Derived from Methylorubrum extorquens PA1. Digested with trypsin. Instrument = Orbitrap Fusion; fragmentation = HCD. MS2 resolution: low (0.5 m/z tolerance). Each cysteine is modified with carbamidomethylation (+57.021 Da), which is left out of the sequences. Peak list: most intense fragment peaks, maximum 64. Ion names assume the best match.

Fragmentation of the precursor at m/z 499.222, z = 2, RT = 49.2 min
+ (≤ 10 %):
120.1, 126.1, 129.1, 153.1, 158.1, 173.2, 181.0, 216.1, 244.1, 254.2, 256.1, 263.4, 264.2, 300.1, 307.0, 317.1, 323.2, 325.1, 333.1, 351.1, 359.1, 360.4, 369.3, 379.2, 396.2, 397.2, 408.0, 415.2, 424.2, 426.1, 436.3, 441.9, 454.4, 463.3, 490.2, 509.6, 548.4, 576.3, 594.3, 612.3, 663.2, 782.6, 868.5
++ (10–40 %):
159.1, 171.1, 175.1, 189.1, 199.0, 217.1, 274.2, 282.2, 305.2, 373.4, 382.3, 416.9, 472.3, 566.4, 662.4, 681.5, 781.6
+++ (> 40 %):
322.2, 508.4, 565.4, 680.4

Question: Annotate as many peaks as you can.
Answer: 175.1 y1, 322.2 y2, 508.4 y3, 565.4 y4, 680.4 y5, 781.6 y6, 868.5 y7, 217.1 b2, 490.2 b5, 158.1 y1-NH3, 305.2 y2-NH3, 548.4 y4-NH3, 662.4 y5-H2O, 382.3 y6-H2O++, 199.0 b2-H2O, 300.1 b3-H2O, 415.2 b4-H2O, 472.3 b5-H2O, 189.1 a2, 120.1 imm(F), 159.1 imm(W), 566.4 y4 isotope, 663.2 y5-H2O isotope, 681.5 y5 isotope, 782.6 y6 isotope

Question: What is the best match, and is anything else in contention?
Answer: ESTDGWFR (prob. 99%)

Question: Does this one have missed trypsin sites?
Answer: None present.

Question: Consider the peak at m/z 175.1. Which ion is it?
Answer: The ion observed at m/z 175.1 is y1. It represents the last residue (R), charge 1+.